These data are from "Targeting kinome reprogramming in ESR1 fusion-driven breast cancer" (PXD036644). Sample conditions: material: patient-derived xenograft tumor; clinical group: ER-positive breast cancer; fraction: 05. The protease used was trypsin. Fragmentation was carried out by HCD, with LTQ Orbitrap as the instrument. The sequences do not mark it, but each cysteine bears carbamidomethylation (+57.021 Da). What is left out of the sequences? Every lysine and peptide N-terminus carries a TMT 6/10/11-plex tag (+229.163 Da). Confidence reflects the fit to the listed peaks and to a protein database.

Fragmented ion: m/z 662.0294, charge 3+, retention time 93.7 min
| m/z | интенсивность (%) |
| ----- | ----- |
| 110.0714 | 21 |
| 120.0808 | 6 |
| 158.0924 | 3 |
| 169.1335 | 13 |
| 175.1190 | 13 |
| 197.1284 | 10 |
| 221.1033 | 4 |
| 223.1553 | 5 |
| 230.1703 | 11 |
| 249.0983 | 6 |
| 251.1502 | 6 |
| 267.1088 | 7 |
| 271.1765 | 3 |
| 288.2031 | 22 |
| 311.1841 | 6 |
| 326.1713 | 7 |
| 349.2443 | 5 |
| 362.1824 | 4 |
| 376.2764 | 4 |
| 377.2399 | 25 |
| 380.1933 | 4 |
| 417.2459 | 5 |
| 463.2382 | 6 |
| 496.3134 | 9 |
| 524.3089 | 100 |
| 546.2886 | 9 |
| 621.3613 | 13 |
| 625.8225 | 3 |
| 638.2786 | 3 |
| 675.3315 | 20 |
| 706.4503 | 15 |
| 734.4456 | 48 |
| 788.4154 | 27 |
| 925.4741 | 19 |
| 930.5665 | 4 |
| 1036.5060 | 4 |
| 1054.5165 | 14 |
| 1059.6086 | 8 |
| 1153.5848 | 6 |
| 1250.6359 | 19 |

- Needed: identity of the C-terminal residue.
  The residue is arginine (R).

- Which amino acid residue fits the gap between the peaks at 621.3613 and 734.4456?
  The residue matching the gap of 113.0843 is leucine or isoleucine (L/I), residue mass 113.0841.

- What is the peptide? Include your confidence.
  FFPIPVEHLEEEIR
Confidence: high, 99%

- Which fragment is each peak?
  110.07 (immonium H), 120.08 (immonium F), 158.09 (y1-NH3+), 169.13 (internal PV-CO), 175.12 (y1+), 197.13 (internal PV), 223.16 (internal HL-CO), 230.17 (cleaved tag), 249.10 (internal EH-H2O), 251.15 (internal HL), 267.11 (internal EH), 271.18 (y2-NH3+), 288.20 (y2+), 326.17 (internal PVE), 349.24 (a1+), 362.18 (internal EHL-H2O), 377.24 (b1+), 380.19 (internal EHL), 417.25 (y3+), 463.24 (y7++), 496.31 (a2+), 524.31 (b2+), 546.29 (y4+), 621.36 (b3+), 625.82 (y10++), 675.33 (y5+), 706.45 (a4+), 734.45 (b4+), 788.42 (y6+), 925.47 (y7+), 930.57 (b6+), 1036.51 (y8-H2O+), 1054.52 (y8+), 1059.61 (b7+), 1153.58 (y9+), 1250.64 (y10+)